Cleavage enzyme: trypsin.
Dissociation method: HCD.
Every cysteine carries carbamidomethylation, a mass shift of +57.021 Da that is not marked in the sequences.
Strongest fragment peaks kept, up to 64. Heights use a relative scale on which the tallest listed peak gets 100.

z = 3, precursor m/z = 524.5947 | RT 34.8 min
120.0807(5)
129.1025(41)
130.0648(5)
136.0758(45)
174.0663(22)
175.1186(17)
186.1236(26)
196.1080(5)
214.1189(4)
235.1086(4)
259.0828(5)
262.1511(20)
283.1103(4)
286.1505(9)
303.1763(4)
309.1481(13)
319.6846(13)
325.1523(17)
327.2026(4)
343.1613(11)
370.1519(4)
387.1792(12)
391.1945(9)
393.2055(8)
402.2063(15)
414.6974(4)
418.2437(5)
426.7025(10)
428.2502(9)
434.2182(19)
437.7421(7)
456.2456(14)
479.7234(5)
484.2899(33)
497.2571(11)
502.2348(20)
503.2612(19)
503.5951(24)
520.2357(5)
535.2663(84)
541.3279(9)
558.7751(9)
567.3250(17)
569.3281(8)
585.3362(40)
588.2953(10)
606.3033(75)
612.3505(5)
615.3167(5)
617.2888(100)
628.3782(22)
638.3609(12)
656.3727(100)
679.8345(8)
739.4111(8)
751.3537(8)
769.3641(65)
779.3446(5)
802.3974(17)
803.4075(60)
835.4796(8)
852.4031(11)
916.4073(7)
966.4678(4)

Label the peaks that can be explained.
{"175.12": "y(1)", "303.18": "y(2)", "434.22": "y(3)", "535.27": "y(4)", "606.30": "y(5)", "769.36": "y(6)", "916.41": "y(7)", "484.29": "b(4)", "585.34": "b(5)", "656.37": "b(6)", "803.41": "b(7)", "402.21": "b(7)++", "966.47": "b(8)", "286.15": "y(2)-NH3", "588.30": "y(5)-H2O", "751.35": "y(6)-H2O", "852.40": "y(7)-CH4SO", "567.33": "b(5)-H2O", "638.36": "b(6)-H2O", "319.68": "b(6)-H2O++", "739.41": "b(7)-CH4SO", "393.21": "b(7)-H2O++", "628.38": "a(6)", "503.26": "precursor-CH4SO+++", "235.11": "internal YA", "136.08": "imm. Y", "503.60": "precursor-CH4SO+++ 13C"}

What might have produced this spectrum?
RLVDTAM[Oxidation]YATMQR
Assignment confidence: near certain, 99%

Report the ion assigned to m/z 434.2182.
m/z 434.2182 represents y(3), namely the last 3 residues (MQR), charge 1+.

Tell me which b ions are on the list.
b4, b5, b6, b7 and b8.

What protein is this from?
Thyroid peroxidase (TPO, P07202), residues 48 to 60.

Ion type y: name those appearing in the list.
y1, y2, y3, y4, y5, y6 and y7.